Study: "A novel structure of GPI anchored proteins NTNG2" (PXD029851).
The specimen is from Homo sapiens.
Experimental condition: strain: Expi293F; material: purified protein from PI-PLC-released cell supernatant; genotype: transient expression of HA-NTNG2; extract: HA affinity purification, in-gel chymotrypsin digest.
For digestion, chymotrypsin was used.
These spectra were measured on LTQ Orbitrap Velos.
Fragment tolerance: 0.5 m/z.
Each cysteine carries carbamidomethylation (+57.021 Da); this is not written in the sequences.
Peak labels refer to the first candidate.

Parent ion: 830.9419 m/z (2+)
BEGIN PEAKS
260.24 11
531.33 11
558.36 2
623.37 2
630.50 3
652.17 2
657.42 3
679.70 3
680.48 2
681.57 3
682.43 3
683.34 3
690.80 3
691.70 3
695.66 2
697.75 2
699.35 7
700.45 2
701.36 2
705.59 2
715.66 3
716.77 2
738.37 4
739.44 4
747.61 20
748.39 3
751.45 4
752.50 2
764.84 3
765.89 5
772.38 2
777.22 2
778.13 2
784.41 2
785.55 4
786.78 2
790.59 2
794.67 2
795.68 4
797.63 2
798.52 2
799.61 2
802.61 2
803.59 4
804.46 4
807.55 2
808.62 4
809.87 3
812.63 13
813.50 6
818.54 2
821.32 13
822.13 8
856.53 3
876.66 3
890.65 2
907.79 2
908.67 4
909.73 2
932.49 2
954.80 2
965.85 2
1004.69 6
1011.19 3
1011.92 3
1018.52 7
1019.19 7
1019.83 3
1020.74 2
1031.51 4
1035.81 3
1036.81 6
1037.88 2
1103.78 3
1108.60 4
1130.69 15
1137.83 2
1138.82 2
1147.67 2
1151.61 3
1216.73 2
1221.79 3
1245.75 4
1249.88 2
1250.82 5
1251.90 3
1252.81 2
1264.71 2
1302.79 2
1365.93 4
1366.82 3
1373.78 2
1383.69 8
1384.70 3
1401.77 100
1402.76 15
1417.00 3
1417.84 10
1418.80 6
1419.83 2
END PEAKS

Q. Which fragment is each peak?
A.
y2 260.24
y5 531.33
y6 630.50
y8 876.66
y9 1004.69
y10 1103.78
y11 1216.73
b5 558.36
b6 657.42
b7 785.55
b8 932.49
b9 1031.51
b10 1130.69
b11 1245.75
b12 1302.79
b13 1401.77
b13-H2O 1383.69
b13 isotope 1402.76

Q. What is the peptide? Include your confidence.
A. SEVELVQM[Oxidation]VVDGVKL [firm, 99%]

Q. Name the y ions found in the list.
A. y2, y5, y6, y8, y9, y10 and y11.

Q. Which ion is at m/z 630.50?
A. At m/z 630.50: y6, corresponding to the last 6 residues (VDGVKL), charge 1+.

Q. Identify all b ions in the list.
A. b5, b6, b7, b8, b9, b10, b11, b12 and b13.